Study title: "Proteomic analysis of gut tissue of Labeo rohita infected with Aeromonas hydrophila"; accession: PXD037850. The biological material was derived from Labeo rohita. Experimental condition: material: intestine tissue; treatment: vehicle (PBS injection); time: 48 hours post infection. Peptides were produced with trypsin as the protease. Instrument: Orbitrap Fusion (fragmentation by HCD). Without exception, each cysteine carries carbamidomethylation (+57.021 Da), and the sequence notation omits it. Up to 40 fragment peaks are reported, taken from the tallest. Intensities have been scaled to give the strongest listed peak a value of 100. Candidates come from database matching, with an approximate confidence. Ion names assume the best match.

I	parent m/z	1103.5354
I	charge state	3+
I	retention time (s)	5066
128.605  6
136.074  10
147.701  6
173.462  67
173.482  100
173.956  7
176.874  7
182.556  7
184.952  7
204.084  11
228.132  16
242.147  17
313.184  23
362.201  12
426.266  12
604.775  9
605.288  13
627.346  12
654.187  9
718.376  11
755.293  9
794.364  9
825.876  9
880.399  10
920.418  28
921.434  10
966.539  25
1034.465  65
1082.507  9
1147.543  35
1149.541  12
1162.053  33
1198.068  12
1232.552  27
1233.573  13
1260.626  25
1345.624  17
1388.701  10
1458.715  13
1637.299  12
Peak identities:
- 362.201: y4
- 605.288: y6
- 718.376: y7
- 920.418: y9
- 1034.465: y10
- 1147.543: y11
- 1260.626: y12
- 1388.701: y13
- 228.132: b2
- 1232.552: b11
- 1345.624: b12
- 1458.715: b13
- 242.147: int. LGA
- 136.074: immonium Y
Proposed sequence: LNVSTSKDEEEILGANGYQLINSDLNEGTGK [probable]
PTMs: none | Chemical formula: C139H226N38O55 | Calculated mass: 3307.6056 Da | Precursor mass error: -6.4 ppm | Matched intensity: 40% | Bond coverage: 12 of 30 | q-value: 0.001 | From protein: MABP domain-containing protein (ROHU_029279, A0A498M030) | Protein positions: 9-39 | Protein's organism: Labeo rohita